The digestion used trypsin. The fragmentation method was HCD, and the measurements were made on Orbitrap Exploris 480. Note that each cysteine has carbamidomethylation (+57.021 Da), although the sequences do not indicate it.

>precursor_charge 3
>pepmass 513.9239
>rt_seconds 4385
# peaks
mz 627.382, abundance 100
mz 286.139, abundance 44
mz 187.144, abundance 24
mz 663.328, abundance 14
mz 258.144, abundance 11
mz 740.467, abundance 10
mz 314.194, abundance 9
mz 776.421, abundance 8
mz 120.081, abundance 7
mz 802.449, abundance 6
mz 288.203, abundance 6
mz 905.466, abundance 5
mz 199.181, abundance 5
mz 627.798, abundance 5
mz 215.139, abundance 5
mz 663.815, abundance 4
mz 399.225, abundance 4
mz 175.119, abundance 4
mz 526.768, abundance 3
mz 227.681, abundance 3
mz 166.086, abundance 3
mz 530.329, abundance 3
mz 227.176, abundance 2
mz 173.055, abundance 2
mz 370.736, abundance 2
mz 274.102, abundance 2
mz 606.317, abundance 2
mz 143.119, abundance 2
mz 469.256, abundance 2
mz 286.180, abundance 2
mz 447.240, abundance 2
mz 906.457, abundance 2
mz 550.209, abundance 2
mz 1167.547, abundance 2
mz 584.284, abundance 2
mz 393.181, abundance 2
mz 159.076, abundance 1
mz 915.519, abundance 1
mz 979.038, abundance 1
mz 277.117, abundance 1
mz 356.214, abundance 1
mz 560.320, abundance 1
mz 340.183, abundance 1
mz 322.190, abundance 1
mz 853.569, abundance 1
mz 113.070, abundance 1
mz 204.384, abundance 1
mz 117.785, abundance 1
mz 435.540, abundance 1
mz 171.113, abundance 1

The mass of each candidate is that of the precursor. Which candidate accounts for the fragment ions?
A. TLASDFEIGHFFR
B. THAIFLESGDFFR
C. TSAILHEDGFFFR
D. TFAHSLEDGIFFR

A, i.e. TLASDFEIGHFFR.

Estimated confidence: secure, 99%
Annotated peaks: 175.119 (y_1), 322.190 (y_2), 469.256 (y_3), 606.317 (y_4), 663.328 (y_5), 776.421 (y_6), 905.466 (y_7), 526.768 (y_8++), 1167.547 (y_9), 584.284 (y_9++), 627.798 (y_10++), 215.139 (b_2), 286.180 (b_3), 187.144 (a_2), 274.102 (int. ASD), 120.081 (Imm-F)